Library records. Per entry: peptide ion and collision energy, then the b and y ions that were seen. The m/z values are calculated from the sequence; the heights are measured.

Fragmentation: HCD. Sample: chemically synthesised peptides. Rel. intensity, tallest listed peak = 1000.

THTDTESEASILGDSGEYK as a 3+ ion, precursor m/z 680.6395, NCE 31
147.113[40] (y1);
239.114[100] (b2);
310.176[210] (y2);
340.162[30] (b3);
386.659[10] (b7++);
434.706[30] (y8++);
439.219[20] (y3);
451.180[80] (b8++);
455.188[40] (b4);
486.699[70] (b9++);
496.240[70] (y4);
530.215[70] (b10++);
556.236[40] (b5);
583.272[280] (y5);
685.279[170] (b6);
698.299[110] (y6);
755.321[1000] (y7);
772.311[110] (b7);
868.405[570] (y8);
901.353[190] (b8);
972.391[140] (b9);
981.489[60] (y9);
1059.422[200] (b10);
1068.521[80] (y10);
1139.558[20] (y11);
1172.507[50] (b11)

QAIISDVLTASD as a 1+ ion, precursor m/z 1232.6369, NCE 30
200.103[360] (b2);
313.187[1000] (b3);
426.271[260] (b4);
513.303[110] (b5);
628.330[420] (b6);
727.398[600] (b7);
840.483[130] (b8)

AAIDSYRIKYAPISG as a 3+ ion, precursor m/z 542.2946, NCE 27
143.081[363] (b2);
163.071[900] (y2);
256.166[137] (b3);
371.193[38] (b4);
373.208[100] (y4);
444.245[38] (y5);
458.225[25] (b5);
584.330[25] (y10++);
591.319[38] (b10++);
626.838[200] (b11++);
627.846[137] (y11++);
675.364[100] (b12++);
685.359[488] (y12++);
731.906[387] (b13++);
741.901[1000] (y13++);
775.422[25] (b14++);
777.420[275] (y14++);
890.473[50] (b8);
1252.668[38] (b11)

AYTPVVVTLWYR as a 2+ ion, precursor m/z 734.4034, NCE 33
175.119[120] (y1);
235.108[770] (b2);
336.155[280] (b3);
338.182[90] (y2);
524.262[190] (y3);
532.277[20] (b5);
566.829[290] (y9++);
617.353[80] (y10++);
631.345[20] (b6);
637.346[160] (y4);
738.393[550] (y5);
837.462[770] (y6);
936.530[980] (y7);
1035.599[300] (y8);
1132.651[1000] (y9);
1233.699[110] (y10)

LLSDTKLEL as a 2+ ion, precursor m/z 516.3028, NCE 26
132.102[70] (y1);
227.175[340] (b2);
314.207[20] (b3);
450.755[40] (b8++);
459.761[50] (y8++);
502.324[20] (y4);
603.371[100] (y5);
658.377[20] (b6);
718.398[70] (y6);
771.461[20] (b7);
805.430[1000] (y7);
900.504[90] (b8);
918.514[140] (y8)

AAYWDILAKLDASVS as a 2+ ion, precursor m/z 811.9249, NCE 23
106.050[24] (y1);
143.081[49] (b2);
205.118[756] (y2);
292.150[293] (y3);
306.145[512] (b3);
363.187[219] (y4);
478.214[122] (y5);
492.224[342] (b4);
516.779[49] (b9++);
573.321[49] (b10++);
591.298[171] (y6);
607.251[537] (b5);
630.835[390] (b11++);
659.356[98] (y12++);
666.353[537] (b12++);
709.869[1000] (b13++);
719.393[756] (y7);
720.335[854] (b6);
740.888[146] (y13++);
759.404[293] (b14++);
790.430[1000] (y8);
833.419[708] (b7);
903.515[878] (y9);
904.456[659] (b8);
1016.599[317] (y10);
1032.551[122] (b9);
1131.626[561] (y11);
1145.635[293] (b10);
1260.662[317] (b11);
1317.705[219] (y12);
1331.699[390] (b12);
1418.731[537] (b13);
1480.768[24] (y13)

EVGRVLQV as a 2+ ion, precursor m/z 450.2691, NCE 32
118.086[859] (y1);
229.118[482] (b2);
442.241[235] (b4);
541.309[153] (b5);
654.393[1000] (b6);
671.420[694] (y6);
782.452[329] (b7)

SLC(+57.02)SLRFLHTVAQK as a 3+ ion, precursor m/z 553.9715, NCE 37
147.113[918] (y1);
201.123[1000] (b2);
275.171[356] (y2);
342.195[151] (y6++);
346.208[986] (y3);
359.189[151] (b6++);
361.154[123] (b3);
432.723[41] (b7++);
445.277[397] (y4);
489.266[82] (b8++);
546.325[589] (y5);
550.322[41] (y9++);
557.795[658] (b9++);
606.864[82] (y10++);
608.319[466] (b10++);
650.380[397] (y11++);
657.853[192] (b11++);
683.383[288] (y6);
693.372[110] (b12++);
717.371[274] (b6);
730.396[959] (y12++);
786.938[55] (y13++);
864.440[247] (b7);
977.524[562] (b8);
1114.583[301] (b9)

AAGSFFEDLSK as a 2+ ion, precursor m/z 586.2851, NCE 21
143.081[520] (b2);
147.113[60] (y1);
200.103[150] (b3);
234.145[190] (y2);
287.135[230] (b4);
347.229[110] (y3);
434.203[130] (b5);
443.221[70] (y7++);
462.256[80] (y4);
486.737[50] (y8++);
515.248[300] (y9++);
550.767[240] (y10++);
581.272[50] (b6);
591.298[190] (y5);
710.314[30] (b7);
738.367[520] (y6);
825.341[50] (b8);
885.435[490] (y7);
938.425[70] (b9);
972.467[190] (y8);
1025.457[30] (b10);
1029.489[1000] (y9);
1100.526[50] (y10)

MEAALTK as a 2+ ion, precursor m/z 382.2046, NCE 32
147.113[410] (y1);
248.160[1000] (y2);
261.090[300] (b2);
332.127[80] (b3);
361.245[360] (y3);
432.282[270] (y4);
503.319[780] (y5);
632.361[700] (y6)